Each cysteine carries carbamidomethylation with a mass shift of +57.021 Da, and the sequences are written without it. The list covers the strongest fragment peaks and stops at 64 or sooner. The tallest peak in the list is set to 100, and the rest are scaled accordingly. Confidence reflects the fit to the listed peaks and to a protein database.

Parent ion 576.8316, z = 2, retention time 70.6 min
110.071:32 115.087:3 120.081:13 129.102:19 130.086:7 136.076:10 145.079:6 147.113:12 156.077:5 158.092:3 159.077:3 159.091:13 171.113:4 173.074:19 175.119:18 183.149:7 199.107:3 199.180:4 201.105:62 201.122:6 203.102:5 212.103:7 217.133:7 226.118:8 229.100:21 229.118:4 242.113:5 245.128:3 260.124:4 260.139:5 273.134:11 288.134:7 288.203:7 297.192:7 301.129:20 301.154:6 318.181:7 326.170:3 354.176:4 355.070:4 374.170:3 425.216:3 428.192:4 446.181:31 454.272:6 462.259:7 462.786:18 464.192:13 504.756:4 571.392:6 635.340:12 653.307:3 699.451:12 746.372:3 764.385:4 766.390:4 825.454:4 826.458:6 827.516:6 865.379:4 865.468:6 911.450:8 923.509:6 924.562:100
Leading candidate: MLELKLVLR with a potassium ion in place of a proton (+37.956 Da); the site is not settled, about even
Interpreted peaks: 158.092 -> y1-NH3, 175.119 -> y1, 217.133 -> a2, 245.128 -> b2, 288.203 -> y2, 653.307 -> b5, 766.390 -> b6, 865.468 -> b7

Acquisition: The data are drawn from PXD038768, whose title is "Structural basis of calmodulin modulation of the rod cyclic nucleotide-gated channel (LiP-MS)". Species: Bos taurus. Sample conditions: material: rod outer segment membranes. Digestion enzyme: trypsin. Instrument: Orbitrap Exploris 480, HCD.